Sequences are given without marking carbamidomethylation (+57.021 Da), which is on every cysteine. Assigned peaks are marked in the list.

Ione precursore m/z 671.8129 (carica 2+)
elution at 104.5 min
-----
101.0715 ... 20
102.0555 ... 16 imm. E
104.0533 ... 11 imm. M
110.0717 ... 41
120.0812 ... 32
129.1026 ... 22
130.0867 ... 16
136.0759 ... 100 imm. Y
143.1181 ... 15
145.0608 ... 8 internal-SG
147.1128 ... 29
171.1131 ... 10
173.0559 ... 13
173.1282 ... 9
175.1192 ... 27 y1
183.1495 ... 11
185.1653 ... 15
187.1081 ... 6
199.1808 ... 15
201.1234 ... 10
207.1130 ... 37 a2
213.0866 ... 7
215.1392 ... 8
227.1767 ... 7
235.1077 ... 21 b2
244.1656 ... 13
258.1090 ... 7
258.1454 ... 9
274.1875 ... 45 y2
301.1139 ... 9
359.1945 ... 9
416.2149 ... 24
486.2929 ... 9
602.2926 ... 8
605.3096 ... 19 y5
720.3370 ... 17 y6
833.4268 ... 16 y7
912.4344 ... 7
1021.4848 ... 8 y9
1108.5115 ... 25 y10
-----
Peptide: YASGMLDAMEVR
Conf.: secure
Modified residues: none
Elemental formula: C56H91N15O19S2
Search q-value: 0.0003
Protein: Cation-transporting P-type ATPase N-terminal domain-containing protein (catp-3, O16331)
Position in protein: 490-501
Taxon: Caenorhabditis elegans
Order not shown by the fragments: Y1-A2, G4-M5, A8-E10

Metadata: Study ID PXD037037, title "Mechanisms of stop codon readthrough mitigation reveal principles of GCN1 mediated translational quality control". Organisms in this study: Caenorhabditis elegans and Homo sapiens. Enzymatic digestion was performed using trypsin. Spectra from Q Exactive HF, fragmentation method HCD.